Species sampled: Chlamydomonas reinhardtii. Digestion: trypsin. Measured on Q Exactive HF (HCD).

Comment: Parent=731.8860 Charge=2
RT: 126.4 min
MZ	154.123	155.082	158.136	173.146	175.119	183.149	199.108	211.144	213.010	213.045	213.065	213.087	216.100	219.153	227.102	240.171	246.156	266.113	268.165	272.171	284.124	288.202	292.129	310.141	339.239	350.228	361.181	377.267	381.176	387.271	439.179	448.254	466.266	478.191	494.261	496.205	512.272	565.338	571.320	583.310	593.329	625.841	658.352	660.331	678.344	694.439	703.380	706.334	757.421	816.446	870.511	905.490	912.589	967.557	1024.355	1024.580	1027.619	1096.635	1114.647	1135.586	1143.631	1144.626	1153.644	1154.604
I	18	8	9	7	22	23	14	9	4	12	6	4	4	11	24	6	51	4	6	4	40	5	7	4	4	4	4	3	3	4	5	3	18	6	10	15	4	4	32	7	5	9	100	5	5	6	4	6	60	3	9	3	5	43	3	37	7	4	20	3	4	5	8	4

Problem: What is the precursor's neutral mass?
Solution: Subtract 1.00728 from the m/z and multiply the result by 2: 1461.757 Da.

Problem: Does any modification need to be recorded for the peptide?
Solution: Yes, this peptide carries cyclisation to pyroglutamate on the N-terminus.

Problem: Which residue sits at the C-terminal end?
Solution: Arginine, R.

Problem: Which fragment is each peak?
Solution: internal GP 155.082, y1 175.119, internal PI-CO 183.149, internal TP 199.108, internal PI 211.144, b2 213.087, internal PE 227.102, y2 246.156, internal PEG-H2O 266.113, internal GPI 268.165, internal PEG 284.124, b3-H2O 292.129, b3 310.141, y3 361.181, internal PEGP 381.176, b4 439.179, b5-H2O 478.191, internal PEGPI 494.261, b5 496.205, y5 571.320, internal PEGPIV 593.329, y12^2+ 625.841, y6 658.352, y7 757.421, y8 870.511, y9 967.557, y10 1024.580

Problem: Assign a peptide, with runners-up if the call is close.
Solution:
1. (pyro)-QTPEGPIVSPLDAR	very high, 99%